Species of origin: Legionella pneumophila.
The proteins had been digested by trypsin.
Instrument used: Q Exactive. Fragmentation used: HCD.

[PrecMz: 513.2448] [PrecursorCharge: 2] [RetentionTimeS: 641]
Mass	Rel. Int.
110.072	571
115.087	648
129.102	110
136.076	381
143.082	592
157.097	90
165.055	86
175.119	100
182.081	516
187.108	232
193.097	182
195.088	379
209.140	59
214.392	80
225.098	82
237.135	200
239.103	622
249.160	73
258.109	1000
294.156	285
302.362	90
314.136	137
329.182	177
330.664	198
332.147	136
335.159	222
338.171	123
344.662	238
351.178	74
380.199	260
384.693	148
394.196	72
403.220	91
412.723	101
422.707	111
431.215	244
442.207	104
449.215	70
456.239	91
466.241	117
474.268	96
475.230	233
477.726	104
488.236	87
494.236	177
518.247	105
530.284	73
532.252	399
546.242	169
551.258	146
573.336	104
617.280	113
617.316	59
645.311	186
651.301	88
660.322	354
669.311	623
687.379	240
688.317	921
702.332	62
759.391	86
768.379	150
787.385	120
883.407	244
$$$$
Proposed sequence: AADVHGHVGY, 99%
Modifications: none
Formula: C45H64N14O14
Calculated monoisotopic mass: 1024.4726 Da
Error: +2.3 ppm
Bond coverage: 9 of 9
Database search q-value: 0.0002
Source protein: UPF0422 protein lpg2959 (lpg2959, Q5ZRC3)
Position in protein: 390-399
Protein's organism: Legionella pneumophila
Observed mass: 1024.475 Da
Cleavage: one end was not made by the enzyme
Stretches of unproven order: none
Annotated peaks: H immonium 110.072 | a2 115.087 | internal VG-CO 129.102 | Y immonium 136.076 | b2 143.082 | internal VG 157.097 | y1 182.081 | internal HG 195.088 | internal VH-CO 209.140 | internal VH 237.135 | y2 239.103 | b3 258.109 | internal VHG 294.156 | internal HGH 332.147 | y6 2+ 335.159 | y3 338.171 | b7 2+ 344.662 | internal GHVG 351.178 | y7 2+ 384.693 | b8 2+ 394.196 | b9 2+ 422.707 | internal VHGH 431.215 | y8 2+ 442.207 | a5 466.241 | y4 475.230 | y9 2+ 477.726 | b5 494.236 | y5 532.252 | b6 551.258 | a7 660.322 | y6 669.311 | b7 688.317 | a8 759.391 | y7 768.379 | b8 787.385 | y8 883.407